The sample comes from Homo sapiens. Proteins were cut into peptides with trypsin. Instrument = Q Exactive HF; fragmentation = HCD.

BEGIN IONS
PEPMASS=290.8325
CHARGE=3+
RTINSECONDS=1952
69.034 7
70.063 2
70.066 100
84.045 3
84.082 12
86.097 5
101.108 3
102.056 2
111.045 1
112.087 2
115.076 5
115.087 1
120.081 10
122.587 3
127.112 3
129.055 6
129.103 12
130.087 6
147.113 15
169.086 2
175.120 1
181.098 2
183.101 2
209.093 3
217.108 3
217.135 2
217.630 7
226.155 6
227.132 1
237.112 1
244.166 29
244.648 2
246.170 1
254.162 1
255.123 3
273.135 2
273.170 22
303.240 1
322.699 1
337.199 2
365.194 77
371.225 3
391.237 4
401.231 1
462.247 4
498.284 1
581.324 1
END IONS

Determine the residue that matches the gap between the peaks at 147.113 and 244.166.
The step is 97.053; proline (P) has residue mass 97.053 and matches it.

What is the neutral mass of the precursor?
A neutral mass of 869.476 Da follows from (m/z − 1.00728) × 3.

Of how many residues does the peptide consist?
Residue count: 7.

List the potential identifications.
EPRPFPK
Estimated confidence: 0.99

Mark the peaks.
70.066 -> immonium P, 365.194 -> b(3)-H2O, 244.166 -> y(2), 147.113 -> y(1), 84.082 -> immonium K-NH3, 129.103 -> y(1)-H2O, 120.081 -> immonium F, 226.155 -> y(2)-H2O, 130.087 -> y(1)-NH3, 462.247 -> b(4)-H2O, 391.237 -> y(3), 84.045 -> immonium E-H2O, 371.225 -> y(6) 2+, 122.587 -> y(2) 2+, 209.093 -> b(2)-H2O, 101.108 -> immonium K, 112.087 -> immonium R-NH3, 183.101 -> b(3)-H2O 2+, 102.056 -> a(1), 244.648 -> y(4) 2+, 322.699 -> y(5) 2+, 254.162 -> internal PR, 498.284 -> internal PRPF, 401.231 -> internal RPF

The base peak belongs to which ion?
m/z 70.066 corresponds to immonium P, i.e. the immonium ion of proline.

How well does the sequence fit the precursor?
-0.3 ppm, based on a calculated m/z of 290.8326.

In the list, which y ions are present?
y1, y2, y3, y4, y5 and y6.